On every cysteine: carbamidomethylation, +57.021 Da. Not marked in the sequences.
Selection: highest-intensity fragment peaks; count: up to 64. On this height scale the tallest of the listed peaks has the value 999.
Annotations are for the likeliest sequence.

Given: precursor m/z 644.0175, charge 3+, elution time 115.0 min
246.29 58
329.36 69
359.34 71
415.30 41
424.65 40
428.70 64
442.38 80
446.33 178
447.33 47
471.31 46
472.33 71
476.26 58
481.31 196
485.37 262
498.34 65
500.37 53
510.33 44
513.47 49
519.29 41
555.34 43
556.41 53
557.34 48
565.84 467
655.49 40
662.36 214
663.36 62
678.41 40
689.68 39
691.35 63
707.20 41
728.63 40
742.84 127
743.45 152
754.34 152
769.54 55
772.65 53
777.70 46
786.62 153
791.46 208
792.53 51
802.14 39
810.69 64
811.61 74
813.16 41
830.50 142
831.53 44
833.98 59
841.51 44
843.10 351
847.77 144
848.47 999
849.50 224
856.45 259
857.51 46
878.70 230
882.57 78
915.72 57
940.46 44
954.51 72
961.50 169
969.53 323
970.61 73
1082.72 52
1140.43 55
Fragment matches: y2 = 246.29, y3 = 359.34, y4 = 446.33, y6 = 662.36, y7 = 791.46, y8 = 848.47, y9 = 961.50, y9++ = 481.31, b3 = 329.36, b5 = 555.34, b7 = 743.45, b8 = 856.45, b9 = 969.53, b9++ = 485.37, b10 = 1082.72, b13++ = 678.41, b14++ = 742.84, b15++ = 786.62, b16++ = 843.10, b17++ = 878.70, y8-H2O = 830.50, y4 isotope = 447.33, y6 isotope = 663.36, y7 isotope = 792.53, y8-H2O isotope = 831.53, y8 isotope = 849.50, b8 isotope = 857.51, b9 isotope = 970.61
Assignment: SLKPEGMLILGESESLAR
Estimated confidence: 98%
Modifications: none | Elemental formula: C83H144N22O28S | Species: Bdellovibrio bacteriovorus | Observed mass: 1929.031 Da

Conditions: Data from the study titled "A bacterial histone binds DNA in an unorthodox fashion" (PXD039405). Recorded for this sample: organism: Bdellovibrio bacteriovorus; material: cells; extract: sucrose gradient top fraction (soluble cytosolic proteins); method: LTQ Orbitrap Velos, CID, 120 min stepped gradient. Digestion was done with trypsin. Fragment ions were generated by CID. Fragment masses are of low resolution, good to about 0.5 m/z.